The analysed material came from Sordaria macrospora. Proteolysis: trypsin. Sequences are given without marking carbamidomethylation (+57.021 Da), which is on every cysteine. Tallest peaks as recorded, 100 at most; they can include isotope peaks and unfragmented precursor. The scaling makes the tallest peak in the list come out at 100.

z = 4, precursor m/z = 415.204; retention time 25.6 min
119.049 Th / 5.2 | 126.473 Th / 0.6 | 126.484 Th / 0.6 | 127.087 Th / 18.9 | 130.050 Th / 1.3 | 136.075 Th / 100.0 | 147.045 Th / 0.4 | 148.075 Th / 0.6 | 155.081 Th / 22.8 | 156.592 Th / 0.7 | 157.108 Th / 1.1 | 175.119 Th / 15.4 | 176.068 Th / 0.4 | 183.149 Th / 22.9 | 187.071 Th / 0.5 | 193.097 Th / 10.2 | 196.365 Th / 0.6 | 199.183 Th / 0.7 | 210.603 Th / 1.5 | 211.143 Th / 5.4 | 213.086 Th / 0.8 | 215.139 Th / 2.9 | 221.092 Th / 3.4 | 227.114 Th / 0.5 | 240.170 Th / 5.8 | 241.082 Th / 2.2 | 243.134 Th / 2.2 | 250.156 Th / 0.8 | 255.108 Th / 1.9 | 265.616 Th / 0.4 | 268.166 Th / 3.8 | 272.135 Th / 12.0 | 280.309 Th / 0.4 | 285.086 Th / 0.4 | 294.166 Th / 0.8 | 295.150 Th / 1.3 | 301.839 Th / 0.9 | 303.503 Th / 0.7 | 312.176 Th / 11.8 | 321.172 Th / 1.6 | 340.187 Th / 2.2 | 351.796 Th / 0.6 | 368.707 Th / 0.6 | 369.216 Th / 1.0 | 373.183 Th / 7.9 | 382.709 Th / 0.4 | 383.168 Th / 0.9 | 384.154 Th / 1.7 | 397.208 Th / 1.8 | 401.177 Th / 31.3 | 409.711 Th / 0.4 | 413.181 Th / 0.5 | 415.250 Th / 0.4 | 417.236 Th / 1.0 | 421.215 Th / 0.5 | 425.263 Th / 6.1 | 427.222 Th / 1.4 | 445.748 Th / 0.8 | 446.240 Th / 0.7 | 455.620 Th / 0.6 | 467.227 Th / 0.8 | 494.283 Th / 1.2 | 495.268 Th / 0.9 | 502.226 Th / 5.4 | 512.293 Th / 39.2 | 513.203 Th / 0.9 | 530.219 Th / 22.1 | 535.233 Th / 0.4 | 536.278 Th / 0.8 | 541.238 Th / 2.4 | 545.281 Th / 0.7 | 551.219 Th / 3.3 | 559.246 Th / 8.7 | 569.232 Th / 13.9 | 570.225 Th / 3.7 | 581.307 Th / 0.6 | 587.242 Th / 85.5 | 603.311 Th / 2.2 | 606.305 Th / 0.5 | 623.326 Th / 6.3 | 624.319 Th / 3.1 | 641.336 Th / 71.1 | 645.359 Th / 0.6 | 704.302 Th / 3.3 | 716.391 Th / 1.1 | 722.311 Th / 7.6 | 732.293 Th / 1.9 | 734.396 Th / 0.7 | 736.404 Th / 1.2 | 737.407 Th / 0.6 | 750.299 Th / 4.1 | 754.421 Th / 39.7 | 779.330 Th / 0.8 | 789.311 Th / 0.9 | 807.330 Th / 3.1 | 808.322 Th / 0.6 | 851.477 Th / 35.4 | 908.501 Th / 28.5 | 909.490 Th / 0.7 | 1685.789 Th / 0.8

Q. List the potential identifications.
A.
* RDEEGYGPIESLHR | 99%

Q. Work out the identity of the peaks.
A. internal-GP-CO 127.087; imm Y 136.075; internal-GP 155.081; y2++ 156.592; y1-H2O 157.108; y1 175.119; internal-PI-CO 183.149; internal-EG 187.071; internal-GY-CO 193.097; internal-PI 211.143; internal-IE-CO 215.139; internal-GY 221.092; internal-IE 243.134; b2-NH3 255.108; b4++ 265.616; internal-GPI 268.166; b2 272.135; y2-H2O 294.166; y2-NH3 295.150; y8+++ 303.503; y2 312.176; y5++ 321.172; internal-PIE 340.187; y6-H2O++ 368.707; a3 373.183; b3-H2O 383.168; b3-NH3 384.154; internal-GPIE 397.208; b3 401.177; y7-H2O++ 417.236; y3 425.263; internal-PIES 427.222; y8-H2O++ 445.748; y8-NH3++ 446.240; internal-ESLH 467.227; y4-H2O 494.283; y4-NH3 495.268; a4 502.226; y4 512.293; b4 530.219; y9++ 536.278; a5 559.246; b5-H2O 569.232; b5 587.242; y5-H2O 623.326; y5 641.336; a6 722.311; b6-H2O 732.293; y6-H2O 736.404; y6-H2O iso1 737.407; b6 750.299; y6 754.421; a7 779.330; b7-H2O 789.311; b7 807.330; y7 851.477; y8 908.501

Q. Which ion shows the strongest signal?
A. The m/z 136.075 peak is imm Y, meaning the immonium ion of tyrosine.

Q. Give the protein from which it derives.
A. non-specific serine/threonine protein kinase (SMACR_05353, A0A8S8ZZ01), residues 441 to 454.

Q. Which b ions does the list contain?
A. b2, b3, b4, b5, b6 and b7.